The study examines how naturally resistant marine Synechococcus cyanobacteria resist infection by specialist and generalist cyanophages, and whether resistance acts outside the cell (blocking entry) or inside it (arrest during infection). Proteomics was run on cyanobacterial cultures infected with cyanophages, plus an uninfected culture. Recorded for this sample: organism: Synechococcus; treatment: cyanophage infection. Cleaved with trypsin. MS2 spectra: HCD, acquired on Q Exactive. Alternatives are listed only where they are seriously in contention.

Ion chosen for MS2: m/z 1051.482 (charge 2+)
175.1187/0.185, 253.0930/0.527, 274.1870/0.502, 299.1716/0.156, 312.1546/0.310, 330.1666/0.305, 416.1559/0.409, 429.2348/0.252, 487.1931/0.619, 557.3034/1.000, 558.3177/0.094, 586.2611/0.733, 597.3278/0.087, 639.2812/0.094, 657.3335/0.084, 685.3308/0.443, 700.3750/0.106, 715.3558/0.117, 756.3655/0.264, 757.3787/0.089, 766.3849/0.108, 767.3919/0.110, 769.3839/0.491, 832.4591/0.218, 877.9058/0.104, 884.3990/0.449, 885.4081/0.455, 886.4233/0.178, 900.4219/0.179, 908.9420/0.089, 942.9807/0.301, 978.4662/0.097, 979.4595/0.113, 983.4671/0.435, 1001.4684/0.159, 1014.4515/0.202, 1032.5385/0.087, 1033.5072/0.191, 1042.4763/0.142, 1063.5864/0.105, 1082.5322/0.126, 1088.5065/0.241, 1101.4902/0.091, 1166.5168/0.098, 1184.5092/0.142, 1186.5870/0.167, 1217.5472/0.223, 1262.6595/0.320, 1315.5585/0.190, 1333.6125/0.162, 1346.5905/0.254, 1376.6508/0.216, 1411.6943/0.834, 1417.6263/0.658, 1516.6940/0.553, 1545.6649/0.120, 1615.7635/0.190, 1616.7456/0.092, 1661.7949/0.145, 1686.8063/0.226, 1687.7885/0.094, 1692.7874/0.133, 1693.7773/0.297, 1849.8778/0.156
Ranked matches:
- DHYAVVAEESTMPDPADVR	high
Modified residues: none | Elemental formula: C89H136N24O33S | Matched intensity: 60% | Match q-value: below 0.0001 | Precursor neutral mass: 2100.949 Da | Stretches of unproven order: D1-H2, P13-D14, P15-D17
Interpreted peaks: 175.12 [y1], 253.09 [b2], 274.19 [y2], 416.16 [b3], 487.19 [b4], 557.30 [y5], 586.26 [b5], 657.33 [a6], 685.33 [b6], 756.37 [b7], 769.38 [y7], 885.41 [b8], 900.42 [y8], 983.47 [y9-H2O], 1001.47 [y9], 1014.45 [b9], 1042.48 [precursor-H2O^2+], 1088.51 [y10], 1101.49 [b10], 1217.55 [y11], 1315.56 [b12-H2O], 1346.59 [y12], 1417.63 [y13], 1516.69 [y14], 1545.66 [b14], 1615.76 [y15], 1686.81 [y16], 1849.88 [y17]